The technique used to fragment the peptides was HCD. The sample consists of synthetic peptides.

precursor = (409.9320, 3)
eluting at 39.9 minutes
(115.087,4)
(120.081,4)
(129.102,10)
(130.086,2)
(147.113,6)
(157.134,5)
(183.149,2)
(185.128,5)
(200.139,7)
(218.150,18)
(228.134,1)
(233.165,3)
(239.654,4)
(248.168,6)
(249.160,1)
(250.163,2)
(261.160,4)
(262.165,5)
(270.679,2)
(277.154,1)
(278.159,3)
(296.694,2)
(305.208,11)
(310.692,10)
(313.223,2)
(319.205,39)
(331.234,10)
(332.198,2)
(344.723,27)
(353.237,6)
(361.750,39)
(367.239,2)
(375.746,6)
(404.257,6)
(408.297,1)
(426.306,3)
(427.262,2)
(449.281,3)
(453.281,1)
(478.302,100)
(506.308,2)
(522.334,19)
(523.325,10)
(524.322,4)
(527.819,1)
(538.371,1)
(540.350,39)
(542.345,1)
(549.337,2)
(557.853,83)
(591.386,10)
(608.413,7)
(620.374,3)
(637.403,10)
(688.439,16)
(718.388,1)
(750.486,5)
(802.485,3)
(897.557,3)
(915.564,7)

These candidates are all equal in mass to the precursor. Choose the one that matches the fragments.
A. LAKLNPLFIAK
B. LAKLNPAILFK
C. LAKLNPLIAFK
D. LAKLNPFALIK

A (LAKLNPLFIAK). b and y ions matched in the spectrum: 23 for A, 15 for B, 19 for C and 15 for D.

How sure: secure
Annotation:
120.081,Imm-F
129.102,y1-H2O
130.086,y1-NH3
147.113,y1
157.134,a2
185.128,b2
200.139,y2-H2O
218.150,y2
228.134,internal LN
233.165,internal LF-CO
239.654,y4^2+
261.160,internal LF
262.165,b5-NH3^2+
270.679,b5^2+
310.692,b6-NH3^2+
313.223,b3
319.205,b6^2+
331.234,y3
332.198,internal FIA
344.723,y6^2+
375.746,b7^2+
404.257,precursor-NH3^3+
408.297,b4-H2O
426.306,b4
449.281,b8^2+
453.281,internal KLNP
478.302,y4
522.334,y9^2+
523.325,b5-NH3
540.350,b5
549.337,y10-NH3^2+
557.853,y10^2+
591.386,y5
620.374,b6-NH3
637.403,b6
688.439,y6
750.486,b7
802.485,y7
897.557,b8
915.564,y8